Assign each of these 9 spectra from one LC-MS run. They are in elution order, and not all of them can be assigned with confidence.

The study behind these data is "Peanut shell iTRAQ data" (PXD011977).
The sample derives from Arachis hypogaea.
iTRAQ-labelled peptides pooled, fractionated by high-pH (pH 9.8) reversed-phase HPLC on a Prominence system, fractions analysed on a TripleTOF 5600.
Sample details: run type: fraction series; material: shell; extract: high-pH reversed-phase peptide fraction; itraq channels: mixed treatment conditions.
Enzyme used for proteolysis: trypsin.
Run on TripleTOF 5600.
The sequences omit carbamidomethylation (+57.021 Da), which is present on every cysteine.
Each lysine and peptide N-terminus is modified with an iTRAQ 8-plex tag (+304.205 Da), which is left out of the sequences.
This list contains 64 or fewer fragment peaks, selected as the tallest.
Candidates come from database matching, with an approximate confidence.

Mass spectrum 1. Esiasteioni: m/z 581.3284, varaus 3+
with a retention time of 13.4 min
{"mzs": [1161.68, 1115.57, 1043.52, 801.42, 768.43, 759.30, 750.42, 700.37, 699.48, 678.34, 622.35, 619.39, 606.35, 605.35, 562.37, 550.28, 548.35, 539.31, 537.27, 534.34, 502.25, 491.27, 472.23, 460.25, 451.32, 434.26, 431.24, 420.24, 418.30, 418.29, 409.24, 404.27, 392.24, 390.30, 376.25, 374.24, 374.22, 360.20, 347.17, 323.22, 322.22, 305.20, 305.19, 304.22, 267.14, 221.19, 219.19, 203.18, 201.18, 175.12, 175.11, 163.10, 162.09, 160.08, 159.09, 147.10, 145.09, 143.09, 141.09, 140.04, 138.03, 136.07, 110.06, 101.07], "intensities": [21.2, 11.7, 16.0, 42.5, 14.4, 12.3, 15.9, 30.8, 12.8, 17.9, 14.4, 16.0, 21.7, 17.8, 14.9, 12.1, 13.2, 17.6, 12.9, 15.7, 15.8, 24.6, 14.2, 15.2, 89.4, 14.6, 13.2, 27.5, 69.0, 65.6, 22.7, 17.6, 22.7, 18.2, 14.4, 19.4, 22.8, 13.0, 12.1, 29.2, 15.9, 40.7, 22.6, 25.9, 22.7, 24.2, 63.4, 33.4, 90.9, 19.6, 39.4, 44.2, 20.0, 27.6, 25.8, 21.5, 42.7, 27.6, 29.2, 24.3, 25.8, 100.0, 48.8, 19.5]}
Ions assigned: -
Assignment: no peptide assigned

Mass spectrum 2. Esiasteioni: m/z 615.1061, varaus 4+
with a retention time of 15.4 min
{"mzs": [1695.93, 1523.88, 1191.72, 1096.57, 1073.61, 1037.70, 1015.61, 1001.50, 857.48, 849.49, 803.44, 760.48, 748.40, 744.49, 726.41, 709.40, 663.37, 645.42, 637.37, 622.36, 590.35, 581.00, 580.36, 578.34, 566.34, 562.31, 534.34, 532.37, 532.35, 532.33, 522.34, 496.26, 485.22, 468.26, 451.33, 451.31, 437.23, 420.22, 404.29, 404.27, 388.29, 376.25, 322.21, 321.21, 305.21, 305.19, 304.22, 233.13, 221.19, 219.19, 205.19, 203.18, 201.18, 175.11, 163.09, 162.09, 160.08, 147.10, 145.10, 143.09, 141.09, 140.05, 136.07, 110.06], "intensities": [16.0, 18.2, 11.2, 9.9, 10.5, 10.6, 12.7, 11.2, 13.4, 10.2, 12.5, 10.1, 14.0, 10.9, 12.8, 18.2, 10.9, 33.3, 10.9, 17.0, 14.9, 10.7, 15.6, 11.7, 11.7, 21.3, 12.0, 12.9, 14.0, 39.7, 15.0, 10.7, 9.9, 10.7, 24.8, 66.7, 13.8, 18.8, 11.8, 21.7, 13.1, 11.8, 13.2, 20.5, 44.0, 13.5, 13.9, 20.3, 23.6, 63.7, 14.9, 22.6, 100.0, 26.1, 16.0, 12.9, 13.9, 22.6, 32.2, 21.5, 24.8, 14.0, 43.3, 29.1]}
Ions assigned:
451.31: y1 +K
580.36: y2 +E
709.40: y3 +E
404.29: b1 +V
532.33: b2 +Q
645.42: b3 +L
744.49: b4 +V
1695.93: y9-H2O
Assignment: VQLVQGKEEEEEK
Match confidence: 0.85
Not ruled out: something unlisted - 0.15
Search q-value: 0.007

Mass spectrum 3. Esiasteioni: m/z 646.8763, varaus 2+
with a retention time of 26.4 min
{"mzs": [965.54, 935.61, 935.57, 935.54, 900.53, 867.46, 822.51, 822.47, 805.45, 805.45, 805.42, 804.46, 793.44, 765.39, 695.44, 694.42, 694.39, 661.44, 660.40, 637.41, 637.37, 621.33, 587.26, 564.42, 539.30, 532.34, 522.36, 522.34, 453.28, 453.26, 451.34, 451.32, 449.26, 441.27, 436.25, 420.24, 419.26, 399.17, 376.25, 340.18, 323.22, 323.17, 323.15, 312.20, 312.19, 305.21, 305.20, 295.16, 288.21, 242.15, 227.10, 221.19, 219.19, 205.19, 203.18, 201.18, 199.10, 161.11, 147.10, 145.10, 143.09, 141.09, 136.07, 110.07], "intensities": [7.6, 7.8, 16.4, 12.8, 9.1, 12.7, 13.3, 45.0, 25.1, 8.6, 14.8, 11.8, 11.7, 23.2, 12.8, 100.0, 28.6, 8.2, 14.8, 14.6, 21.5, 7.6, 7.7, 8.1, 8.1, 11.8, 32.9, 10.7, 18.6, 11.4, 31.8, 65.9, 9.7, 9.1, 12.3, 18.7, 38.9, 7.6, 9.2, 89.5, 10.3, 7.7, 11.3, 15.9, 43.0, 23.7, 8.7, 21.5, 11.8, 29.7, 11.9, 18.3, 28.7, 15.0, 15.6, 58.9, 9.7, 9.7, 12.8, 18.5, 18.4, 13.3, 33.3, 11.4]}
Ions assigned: -
Assignment: not identified

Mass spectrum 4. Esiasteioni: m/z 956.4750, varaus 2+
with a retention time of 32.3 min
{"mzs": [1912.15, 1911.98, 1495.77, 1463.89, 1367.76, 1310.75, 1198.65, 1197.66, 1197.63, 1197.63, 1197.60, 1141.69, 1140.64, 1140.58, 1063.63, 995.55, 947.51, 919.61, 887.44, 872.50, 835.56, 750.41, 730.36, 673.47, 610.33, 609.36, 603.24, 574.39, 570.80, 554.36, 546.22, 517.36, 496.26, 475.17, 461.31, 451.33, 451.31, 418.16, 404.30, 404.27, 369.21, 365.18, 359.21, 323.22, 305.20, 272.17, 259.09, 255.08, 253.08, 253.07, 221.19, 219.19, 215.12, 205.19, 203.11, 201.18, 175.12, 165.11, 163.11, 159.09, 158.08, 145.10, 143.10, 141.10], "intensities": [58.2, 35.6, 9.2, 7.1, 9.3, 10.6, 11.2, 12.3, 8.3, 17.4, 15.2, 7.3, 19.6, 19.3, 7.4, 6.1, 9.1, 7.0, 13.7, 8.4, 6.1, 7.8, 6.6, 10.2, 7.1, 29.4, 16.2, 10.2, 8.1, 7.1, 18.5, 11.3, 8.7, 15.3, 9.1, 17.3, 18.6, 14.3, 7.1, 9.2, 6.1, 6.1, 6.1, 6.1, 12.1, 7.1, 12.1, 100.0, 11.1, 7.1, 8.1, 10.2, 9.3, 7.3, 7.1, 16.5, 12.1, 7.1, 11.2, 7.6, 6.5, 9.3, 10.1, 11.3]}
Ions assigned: -
Assignment: no peptide assigned

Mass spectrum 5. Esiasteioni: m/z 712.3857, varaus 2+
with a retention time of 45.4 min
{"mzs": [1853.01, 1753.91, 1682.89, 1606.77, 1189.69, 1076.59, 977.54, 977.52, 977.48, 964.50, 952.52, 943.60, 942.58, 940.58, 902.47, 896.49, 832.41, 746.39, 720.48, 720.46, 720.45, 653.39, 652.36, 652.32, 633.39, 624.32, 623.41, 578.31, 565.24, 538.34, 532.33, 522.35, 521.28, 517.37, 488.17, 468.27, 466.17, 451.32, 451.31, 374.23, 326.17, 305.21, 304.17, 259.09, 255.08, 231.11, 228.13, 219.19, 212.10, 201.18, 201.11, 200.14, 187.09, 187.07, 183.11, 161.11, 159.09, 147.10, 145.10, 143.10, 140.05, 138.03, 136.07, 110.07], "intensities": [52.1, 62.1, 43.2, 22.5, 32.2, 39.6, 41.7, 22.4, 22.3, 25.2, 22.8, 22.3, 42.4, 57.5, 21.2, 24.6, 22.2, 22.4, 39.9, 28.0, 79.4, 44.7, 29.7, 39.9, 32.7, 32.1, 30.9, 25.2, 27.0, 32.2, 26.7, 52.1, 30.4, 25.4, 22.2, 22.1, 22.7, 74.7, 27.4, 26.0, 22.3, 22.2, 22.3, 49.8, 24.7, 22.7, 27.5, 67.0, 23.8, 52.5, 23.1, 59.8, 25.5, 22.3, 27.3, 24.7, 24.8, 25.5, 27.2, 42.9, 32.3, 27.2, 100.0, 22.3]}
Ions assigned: -
Assignment: no reliable match

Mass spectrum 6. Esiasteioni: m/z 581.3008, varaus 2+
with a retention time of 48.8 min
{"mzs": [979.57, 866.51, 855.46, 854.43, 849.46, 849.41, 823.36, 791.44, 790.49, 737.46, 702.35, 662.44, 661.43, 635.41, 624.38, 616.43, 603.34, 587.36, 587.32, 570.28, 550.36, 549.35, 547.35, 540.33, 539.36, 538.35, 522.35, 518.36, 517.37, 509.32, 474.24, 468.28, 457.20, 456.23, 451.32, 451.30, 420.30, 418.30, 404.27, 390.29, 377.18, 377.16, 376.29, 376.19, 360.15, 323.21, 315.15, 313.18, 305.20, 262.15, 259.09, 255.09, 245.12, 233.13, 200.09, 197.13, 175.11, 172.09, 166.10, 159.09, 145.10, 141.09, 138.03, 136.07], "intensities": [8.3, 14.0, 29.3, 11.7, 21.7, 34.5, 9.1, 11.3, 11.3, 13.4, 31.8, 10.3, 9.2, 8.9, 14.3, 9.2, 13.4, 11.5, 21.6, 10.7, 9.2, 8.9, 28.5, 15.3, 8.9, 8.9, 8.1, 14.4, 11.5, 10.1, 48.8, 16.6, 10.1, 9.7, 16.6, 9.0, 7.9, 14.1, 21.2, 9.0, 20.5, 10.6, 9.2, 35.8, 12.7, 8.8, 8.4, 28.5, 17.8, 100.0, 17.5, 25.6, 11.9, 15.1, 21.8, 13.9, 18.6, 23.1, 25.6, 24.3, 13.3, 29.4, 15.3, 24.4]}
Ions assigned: -
Assignment: none found

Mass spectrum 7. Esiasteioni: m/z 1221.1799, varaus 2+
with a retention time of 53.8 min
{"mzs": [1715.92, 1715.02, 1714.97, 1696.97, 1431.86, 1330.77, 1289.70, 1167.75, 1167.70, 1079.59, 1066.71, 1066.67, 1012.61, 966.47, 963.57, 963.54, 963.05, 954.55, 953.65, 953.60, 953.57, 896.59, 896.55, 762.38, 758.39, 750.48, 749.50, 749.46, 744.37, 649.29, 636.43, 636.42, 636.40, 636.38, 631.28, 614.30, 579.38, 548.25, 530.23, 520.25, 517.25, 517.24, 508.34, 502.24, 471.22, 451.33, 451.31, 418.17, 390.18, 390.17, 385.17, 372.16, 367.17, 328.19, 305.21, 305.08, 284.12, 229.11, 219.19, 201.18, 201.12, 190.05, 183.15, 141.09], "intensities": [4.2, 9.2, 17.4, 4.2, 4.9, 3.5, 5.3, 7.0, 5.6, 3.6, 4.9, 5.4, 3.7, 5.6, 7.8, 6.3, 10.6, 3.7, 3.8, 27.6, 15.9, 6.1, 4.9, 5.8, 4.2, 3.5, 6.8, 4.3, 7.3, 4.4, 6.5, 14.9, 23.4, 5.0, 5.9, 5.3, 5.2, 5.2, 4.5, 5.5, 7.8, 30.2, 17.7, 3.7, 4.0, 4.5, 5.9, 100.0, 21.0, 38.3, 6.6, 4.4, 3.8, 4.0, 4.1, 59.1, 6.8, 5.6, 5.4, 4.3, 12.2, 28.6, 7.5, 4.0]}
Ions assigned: -
Assignment: no reliable match

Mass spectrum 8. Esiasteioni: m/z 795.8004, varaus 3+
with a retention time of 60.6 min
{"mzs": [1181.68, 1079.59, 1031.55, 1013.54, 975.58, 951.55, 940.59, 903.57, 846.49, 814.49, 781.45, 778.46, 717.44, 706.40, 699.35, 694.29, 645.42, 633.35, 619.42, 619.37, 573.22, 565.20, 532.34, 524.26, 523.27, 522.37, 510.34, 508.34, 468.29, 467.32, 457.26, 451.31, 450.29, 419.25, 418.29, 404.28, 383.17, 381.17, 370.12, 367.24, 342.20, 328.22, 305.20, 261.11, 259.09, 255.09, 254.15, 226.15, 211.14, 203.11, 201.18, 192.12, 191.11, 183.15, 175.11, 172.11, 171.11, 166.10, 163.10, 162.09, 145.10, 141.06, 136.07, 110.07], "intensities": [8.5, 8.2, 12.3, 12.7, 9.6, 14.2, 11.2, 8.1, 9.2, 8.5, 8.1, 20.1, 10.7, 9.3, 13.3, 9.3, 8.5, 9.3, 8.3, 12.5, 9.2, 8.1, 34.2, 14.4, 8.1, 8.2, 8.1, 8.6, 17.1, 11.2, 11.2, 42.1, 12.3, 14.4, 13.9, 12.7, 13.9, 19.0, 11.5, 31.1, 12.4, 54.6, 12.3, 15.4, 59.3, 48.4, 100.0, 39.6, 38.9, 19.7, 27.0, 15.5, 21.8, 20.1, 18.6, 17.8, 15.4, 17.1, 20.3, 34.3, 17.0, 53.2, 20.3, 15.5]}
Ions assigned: -
Assignment: unassigned

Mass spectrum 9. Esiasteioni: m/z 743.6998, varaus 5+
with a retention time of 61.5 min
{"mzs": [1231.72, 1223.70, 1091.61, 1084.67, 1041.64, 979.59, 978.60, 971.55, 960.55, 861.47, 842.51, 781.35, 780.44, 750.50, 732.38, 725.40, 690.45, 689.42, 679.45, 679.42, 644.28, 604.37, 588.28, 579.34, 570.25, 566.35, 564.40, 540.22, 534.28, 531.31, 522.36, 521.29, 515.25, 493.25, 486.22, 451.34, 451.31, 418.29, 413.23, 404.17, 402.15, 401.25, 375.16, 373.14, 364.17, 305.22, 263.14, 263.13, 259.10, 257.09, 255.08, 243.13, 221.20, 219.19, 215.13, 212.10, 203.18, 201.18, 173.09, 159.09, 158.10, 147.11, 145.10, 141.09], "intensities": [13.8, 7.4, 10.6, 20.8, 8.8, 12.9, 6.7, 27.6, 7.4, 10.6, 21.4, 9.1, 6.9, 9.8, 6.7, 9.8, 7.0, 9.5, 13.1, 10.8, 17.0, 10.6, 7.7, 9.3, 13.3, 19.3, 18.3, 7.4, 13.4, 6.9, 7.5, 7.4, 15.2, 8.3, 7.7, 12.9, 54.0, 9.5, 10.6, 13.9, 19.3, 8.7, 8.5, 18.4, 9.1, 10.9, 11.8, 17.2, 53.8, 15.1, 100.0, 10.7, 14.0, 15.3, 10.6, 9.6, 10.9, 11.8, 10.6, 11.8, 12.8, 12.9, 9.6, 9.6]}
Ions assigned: -
Assignment: unassigned